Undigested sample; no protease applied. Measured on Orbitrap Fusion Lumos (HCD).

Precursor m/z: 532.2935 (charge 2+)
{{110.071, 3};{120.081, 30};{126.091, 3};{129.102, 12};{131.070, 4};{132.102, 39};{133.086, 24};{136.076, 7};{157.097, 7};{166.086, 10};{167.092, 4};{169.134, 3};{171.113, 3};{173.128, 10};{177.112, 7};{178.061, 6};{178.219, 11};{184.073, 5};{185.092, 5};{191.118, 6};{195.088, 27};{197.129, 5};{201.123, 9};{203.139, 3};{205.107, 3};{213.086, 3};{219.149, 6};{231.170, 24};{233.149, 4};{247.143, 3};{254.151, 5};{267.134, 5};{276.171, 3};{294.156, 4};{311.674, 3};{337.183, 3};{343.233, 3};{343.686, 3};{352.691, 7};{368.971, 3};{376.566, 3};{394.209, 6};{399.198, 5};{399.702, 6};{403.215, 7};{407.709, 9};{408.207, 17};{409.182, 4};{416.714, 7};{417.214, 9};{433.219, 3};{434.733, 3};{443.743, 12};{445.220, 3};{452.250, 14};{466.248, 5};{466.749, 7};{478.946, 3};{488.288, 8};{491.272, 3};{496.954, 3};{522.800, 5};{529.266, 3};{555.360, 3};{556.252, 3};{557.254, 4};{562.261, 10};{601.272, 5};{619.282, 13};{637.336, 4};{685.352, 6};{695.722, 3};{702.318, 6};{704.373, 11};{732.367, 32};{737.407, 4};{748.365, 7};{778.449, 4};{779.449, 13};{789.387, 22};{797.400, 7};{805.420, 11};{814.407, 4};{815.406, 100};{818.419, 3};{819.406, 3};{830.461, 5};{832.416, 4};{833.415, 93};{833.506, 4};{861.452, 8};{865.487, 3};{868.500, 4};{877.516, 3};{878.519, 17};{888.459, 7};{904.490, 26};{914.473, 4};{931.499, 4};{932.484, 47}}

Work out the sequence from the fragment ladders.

The 2+ precursor ion, m/z 532.2935, has neutral mass 1062.572 Da.

b series, read from the N-terminus, beginning at a proton (1.007):
b(n) 433.219: +432.212 = an unresolved gap
b(n) 562.261: +129.042 = E
b(n) 619.282: +57.021 = G
b(n) 732.367: +113.085 = L/I
b(n) 833.415: +101.048 = T
b(n) 932.484: +99.069 = V
The whole peptide (MH+ - H2O) lies 113.09 above the last b ion, matching L/I

Partial sequence: (432.212 Da)EGLTVL. L stands for leucine or isoleucine, which have the same mass.

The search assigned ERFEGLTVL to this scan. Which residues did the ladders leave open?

Gap 432.212 -> ERF (432.212)
The whole peptide comes to 1062.571 Da, against 1062.572 measured.

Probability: 98%
Fragment matches: 815.406 [b7-H2O] | 833.415 [b7] | 932.484 [b8] | 132.102 [y1] | 732.367 [b6] | 120.081 [imm(F)] | 904.490 [a8] | 231.170 [y2] | 408.207 [b7-H2O++] | 619.282 [b5] | 704.373 [a6] | 805.420 [a7] | 562.261 [b4] | 173.128 [int(TV-CO)] | 417.214 [b7++] | 201.123 [int(TV)] | 466.749 [b8++] | 601.272 [b5-H2O] | 914.473 [b8-H2O] | 433.219 [b3] | 171.113 [int(GL)]